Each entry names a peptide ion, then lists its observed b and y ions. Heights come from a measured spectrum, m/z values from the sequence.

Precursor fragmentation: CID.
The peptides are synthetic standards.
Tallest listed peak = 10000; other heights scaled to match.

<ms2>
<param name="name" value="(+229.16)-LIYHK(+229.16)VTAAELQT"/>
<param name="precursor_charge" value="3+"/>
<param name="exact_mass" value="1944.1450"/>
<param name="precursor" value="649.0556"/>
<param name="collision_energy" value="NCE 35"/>
<moz>248.124 343.254 456.338 557.363 561.288 606.897 657.421 692.939 728.458 792.979 849.521 913.551</moz>
<int>244 244 488 1708 488 976 732 1952 1708 8541 10000 976</int>
<assignment>"y2" "b1" "b2" "b5 2+" "y5" "b6 2+" "b7 2+" "b8 2+" "b9 2+" "b10 2+" "b11 2+" "b12 2+"</assignment>
</ms2>

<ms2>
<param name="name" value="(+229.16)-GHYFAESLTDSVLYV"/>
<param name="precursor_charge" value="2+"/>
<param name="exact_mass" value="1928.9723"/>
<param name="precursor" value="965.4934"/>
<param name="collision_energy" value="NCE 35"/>
<moz>424.251 511.251 567.793 580.334 587.314 618.317 675.830 695.361 719.346 734.382 768.880 796.409 805.419 822.401 825.422 906.954 909.493 934.462 1021.494 1134.578 1235.626 1350.653 1536.753</moz>
<int>116 349 233 116 581 1395 10000 116 3022 930 2673 465 814 349 8486 5698 1511 2209 349 698 233 465 349</int>
<assignment>"b2" "b7 2+" "b8 2+" "y5" "b3" "b9 2+" "b10 2+" "y6" "b11 2+" "b4" "b12 2+" "y7" "b5" "y14 2+" "b13 2+" "b14 2+" "y8" "b6" "b7" "b8" "b9" "b10" "b12"</assignment>
</ms2>

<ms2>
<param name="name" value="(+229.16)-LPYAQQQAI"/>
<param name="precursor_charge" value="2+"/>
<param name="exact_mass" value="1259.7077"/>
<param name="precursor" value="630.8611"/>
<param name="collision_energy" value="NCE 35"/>
<moz>331.198 343.254 459.256 587.315 603.370 658.352 674.407 802.466 918.468 930.525 1058.583</moz>
<int>1333 10000 2667 6001 6664 3999 4666 6664 9333 3999 2000</int>
<assignment>"y3" "b1" "y4" "y5" "b3" "y6" "b4" "b5" "y8" "b6" "b7"</assignment>
</ms2>

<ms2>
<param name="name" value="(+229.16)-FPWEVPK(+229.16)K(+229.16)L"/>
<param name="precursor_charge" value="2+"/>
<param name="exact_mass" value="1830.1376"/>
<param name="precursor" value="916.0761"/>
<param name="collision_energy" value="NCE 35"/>
<moz>377.239 472.339 474.291 489.360 521.873 586.394 660.371 671.900 679.434 727.960 789.413 846.618 850.529 888.482 943.670 985.534 1042.739 1171.781 1342.792 1357.861 1454.914</moz>
<int>3601 800 200 400 1000 500 600 3601 400 9302 5498 300 2300 3999 10000 100 3501 1100 400 500 8198</int>
<assignment>"b1" "y4 2+" "b2" "y2" "y5 2+" "y6 2+" "b3" "b7 2+" "y7 2+" "y8 2+" "b4" "y3" "b8 2+" "b5" "y4" "b6" "y5" "y6" "b7" "y7" "y8"</assignment>
</ms2>

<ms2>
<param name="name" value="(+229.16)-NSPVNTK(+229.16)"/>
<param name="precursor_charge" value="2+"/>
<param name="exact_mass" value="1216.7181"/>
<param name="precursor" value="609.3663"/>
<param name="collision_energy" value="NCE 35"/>
<moz>344.213 376.276 431.245 477.323 528.298 591.366 627.366 690.435 741.409 787.488 842.457 874.520</moz>
<int>3955 2637 5273 1538 439 4724 1318 549 1648 10000 1208 4285</int>
<assignment>"b1" "y1" "b2" "y2" "b3" "y3" "b4" "y4" "b5" "y5" "b6" "y6"</assignment>
</ms2>

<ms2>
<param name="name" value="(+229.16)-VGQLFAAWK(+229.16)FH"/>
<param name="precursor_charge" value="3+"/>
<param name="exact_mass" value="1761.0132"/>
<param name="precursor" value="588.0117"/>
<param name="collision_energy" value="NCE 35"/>
<moz>303.145 329.239 330.705 386.260 459.263 494.782 514.319 568.316 627.403 660.403 688.887 717.398 730.445 774.471 803.979 845.508 846.482 916.545 917.519 988.557 1102.625</moz>
<int>1000 100 400 200 1500 400 1000 600 2500 1500 200 500 9502 1100 10000 1000 1801 1400 1700 400 100</int>
<assignment>"y2" "b1" "y3 2+" "b2" "y5 2+" "y6 2+" "b3" "y7 2+" "b4" "y3" "y9 2+" "y10 2+" "b9 2+" "b5" "b10 2+" "b6" "y4" "b7" "y5" "y6" "b8"</assignment>
</ms2>

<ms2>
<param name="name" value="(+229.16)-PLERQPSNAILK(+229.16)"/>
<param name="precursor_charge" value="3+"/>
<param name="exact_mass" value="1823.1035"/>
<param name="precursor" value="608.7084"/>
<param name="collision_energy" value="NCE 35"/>
<moz>188.642 363.229 376.276 427.258 437.782 440.307 486.308 489.360 519.301 550.337 569.350 576.322 602.444 611.841 628.388 668.383 673.481 692.909 725.451 749.451 787.524 853.509 874.556 971.609 1099.667 1222.674 1335.758 1448.842</moz>
<int>227 2954 4546 2273 454 1136 227 10000 909 454 2954 4092 5229 2046 2727 5000 2500 682 4092 1591 1136 454 454 2046 454 227 454 227</int>
<assignment>"y1 2+" "b4 2+" "y1" "b5 2+" "y6 2+" "b2" "y7 2+" "y2" "b7 2+" "y8 2+" "b3" "b8 2+" "y3" "b9 2+" "y9 2+" "b10 2+" "y4" "y10 2+" "b4" "y11 2+" "y5" "b5" "y6" "y7" "y8" "b9" "b10" "b11"</assignment>
</ms2>

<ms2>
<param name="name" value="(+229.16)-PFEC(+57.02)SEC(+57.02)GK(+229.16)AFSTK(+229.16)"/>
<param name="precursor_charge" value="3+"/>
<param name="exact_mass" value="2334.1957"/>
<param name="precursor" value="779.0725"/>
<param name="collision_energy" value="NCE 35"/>
<moz>376.276 474.291 477.323 564.355 570.363 603.334 678.889 711.424 743.410 763.365 782.461 786.926 812.897 850.397 866.942 886.431 929.947 931.463 979.439 980.471 1004.997 1139.470 1196.491 1356.771</moz>
<int>2642 1132 1321 3962 944 3774 3774 4341 10000 4717 1132 1321 5283 566 6226 3962 1510 1510 2264 2264 2264 944 755 189</int>
<assignment>"y1" "b2" "y2" "y3" "y6 2+" "b3" "y8 2+" "y4" "y9 2+" "b4" "y5" "y10 2+" "b10 2+" "b5" "y11 2+" "b11 2+" "b12 2+" "y12 2+" "b6" "b13 2+" "y13 2+" "b7" "b8" "y8"</assignment>
</ms2>

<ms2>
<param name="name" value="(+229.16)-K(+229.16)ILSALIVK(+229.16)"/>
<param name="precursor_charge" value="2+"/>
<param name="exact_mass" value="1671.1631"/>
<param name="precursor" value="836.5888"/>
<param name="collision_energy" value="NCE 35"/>
<moz>376.276 386.778 430.294 450.818 475.344 486.836 542.878 543.378 587.428 588.428 599.420 648.955 700.512 701.512 772.549 813.596 859.581 900.628 971.665 972.665 1084.749 1085.750 1197.833 1296.902</moz>
<int>10000 300 200 700 6099 2300 4600 1600 7300 4700 3701 1899 5498 5098 4199 6499 3501 2200 3799 5498 6401 7998 7500 7900</int>
<assignment>"y1" "y5 2+" "y6 2+" "b4 2+" "y2" "y7 2+" "b6 2+" "y8 2+" "b1" "y3" "b7 2+" "b8 2+" "b2" "y4" "y5" "b3" "y6" "b4" "b5" "y7" "b6" "y8" "b7" "b8"</assignment>
</ms2>

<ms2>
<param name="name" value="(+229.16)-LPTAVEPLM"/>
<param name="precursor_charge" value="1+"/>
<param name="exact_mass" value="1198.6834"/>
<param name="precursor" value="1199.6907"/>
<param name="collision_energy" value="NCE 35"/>
<moz>343.254 489.238 541.355 612.392 711.460 840.503 857.444 937.556 1050.640</moz>
<int>300 100 500 1700 3601 10000 2500 800 2600</int>
<assignment>"b1" "y4" "b3" "b4" "b5" "b6" "y8" "b7" "b8"</assignment>
</ms2>

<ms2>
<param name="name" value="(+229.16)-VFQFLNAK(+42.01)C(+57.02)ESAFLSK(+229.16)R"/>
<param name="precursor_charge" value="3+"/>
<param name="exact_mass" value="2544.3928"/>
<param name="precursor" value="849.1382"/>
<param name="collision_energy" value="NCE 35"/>
<moz>310.208 329.239 366.750 440.284 475.803 476.307 519.319 532.377 583.840 604.366 610.355 619.409 663.856 690.371 732.493 748.908 751.434 754.892 784.427 798.408 833.927 841.448 864.518 879.561 897.990 907.461 950.598 964.003 971.525 978.561 1007.519 1035.554 1037.630 1049.598 1109.088 1166.673 1186.148 1219.704 1326.704 1379.734 1496.809 1508.777 1567.846 1595.809 1666.846 1681.889 1794.973 1813.914</moz>
<int>100 1899 200 400 300 1500 2600 300 300 2800 200 1200 1200 400 1000 1801 2900 300 1300 200 700 400 2000 1500 2800 500 1100 200 4099 2400 100 2500 1801 2200 10000 800 2000 1500 1500 200 500 600 300 100 100 300 100 100</int>
<assignment>"y3 2+" "b1" "y4 2+" "y5 2+" "y6 2+" "b2" "y7 2+" "y2" "y8 2+" "b3" "b8 2+" "y3" "y9 2+" "b9 2+" "y4" "y10 2+" "b4" "b10 2+" "y11 2+" "b11 2+" "b12 2+" "y12 2+" "b5" "y5" "y13 2+" "b13 2+" "y6" "b14 2+" "y14 2+" "b6" "b15 2+" "y15 2+" "y7" "b7" "y16 2+" "y8" "b16 2+" "b8" "y9" "b9" "y10" "b10" "y11" "b11" "b12" "y12" "y13" "b13"</assignment>
</ms2>

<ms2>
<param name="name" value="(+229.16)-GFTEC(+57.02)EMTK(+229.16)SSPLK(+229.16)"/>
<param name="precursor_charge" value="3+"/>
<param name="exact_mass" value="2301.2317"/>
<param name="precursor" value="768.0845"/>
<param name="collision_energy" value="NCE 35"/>
<moz>287.192 293.710 376.276 434.260 489.360 535.308 559.371 586.413 609.895 664.350 673.445 675.415 739.936 760.477 771.888 815.404 819.952 824.381 858.920 884.473 907.447 934.997 953.424 963.989 1008.531 1084.464 1117.734 1185.512 1218.782 1349.823 1478.865 1542.770 1629.802 1716.834</moz>
<int>750 125 4500 1625 875 1125 2625 10000 3250 3250 5376 8252 1875 4250 2000 6748 5127 1125 8501 2125 500 4375 4375 5498 2500 1500 750 1125 625 250 125 125 125 250</int>
<assignment>"b1" "y3 2+" "y1" "b2" "y2" "b3" "y6 2+" "y3" "y7 2+" "b4" "y4" "y8 2+" "y9 2+" "y5" "b9 2+" "b10 2+" "y10 2+" "b5" "b11 2+" "y11 2+" "b12 2+" "y12 2+" "b6" "b13 2+" "y13 2+" "b7" "y6" "b8" "y7" "y8" "y9" "b9" "b10" "b11"</assignment>
</ms2>

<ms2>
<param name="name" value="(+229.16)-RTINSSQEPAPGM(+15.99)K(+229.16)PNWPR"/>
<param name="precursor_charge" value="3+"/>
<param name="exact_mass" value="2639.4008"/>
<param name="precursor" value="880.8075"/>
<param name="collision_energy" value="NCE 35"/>
<moz>573.309 657.354 664.361 669.347 748.406 1145.611 1242.664 1313.701</moz>
<int>5000 2500 7500 2500 7500 10000 5000 2500</int>
<assignment>"b8 2+" "b10 2+" "y9 2+" "y5" "y11 2+" "b8" "b9" "b10"</assignment>
</ms2>

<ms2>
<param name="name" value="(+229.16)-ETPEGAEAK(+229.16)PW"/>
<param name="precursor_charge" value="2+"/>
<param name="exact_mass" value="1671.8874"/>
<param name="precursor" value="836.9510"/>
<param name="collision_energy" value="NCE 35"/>
<moz>302.150 359.213 430.247 460.260 557.313 657.848 659.408 686.356 730.445 734.906 743.377 814.414 859.488 930.525 943.457 987.546 1014.494 1116.589 1213.641 1314.689 1371.752</moz>
<int>200 1200 300 1500 100 500 500 10000 1400 600 1801 3799 500 1700 1000 1300 900 200 3000 700 400</int>
<assignment>"y2" "b1" "y5 2+" "b2" "b3" "y10 2+" "y3" "b4" "y4" "b10 2+" "b5" "b6" "y5" "y6" "b7" "y7" "b8" "y8" "y9" "y10" "b9"</assignment>
</ms2>